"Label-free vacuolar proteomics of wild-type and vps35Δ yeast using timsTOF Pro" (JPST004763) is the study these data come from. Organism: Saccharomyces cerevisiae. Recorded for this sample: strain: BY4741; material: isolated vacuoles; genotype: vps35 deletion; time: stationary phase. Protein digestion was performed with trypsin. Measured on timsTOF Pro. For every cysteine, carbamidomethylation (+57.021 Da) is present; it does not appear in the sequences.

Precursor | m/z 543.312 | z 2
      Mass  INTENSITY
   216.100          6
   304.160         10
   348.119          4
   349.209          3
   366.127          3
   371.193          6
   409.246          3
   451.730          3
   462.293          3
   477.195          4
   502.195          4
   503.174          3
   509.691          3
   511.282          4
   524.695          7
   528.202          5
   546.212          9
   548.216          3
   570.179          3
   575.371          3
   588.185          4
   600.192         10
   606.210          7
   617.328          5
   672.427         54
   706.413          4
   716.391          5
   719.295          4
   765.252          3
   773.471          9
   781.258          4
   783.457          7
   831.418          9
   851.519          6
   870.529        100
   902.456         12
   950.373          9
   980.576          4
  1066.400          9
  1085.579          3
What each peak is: y(3) (349.21), y(4) (462.29), y(5) (575.37), y(6) (672.43), y(7) (773.47), y(8) (870.53), b(2) (216.10), y(9)-H2O (980.58), int(PTPI) (409.25)
Match: SQPTPIITTK
Estimated probability: 99%
Competing matches: none
Mods: none
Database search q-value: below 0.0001
Source protein: Ceramide synthase subunit LIP1 (LIP1, Q03579)
Location: 2-11
Taxon: Saccharomyces cerevisiae
Residues the ladder does not order: S1-Q2, T8-K10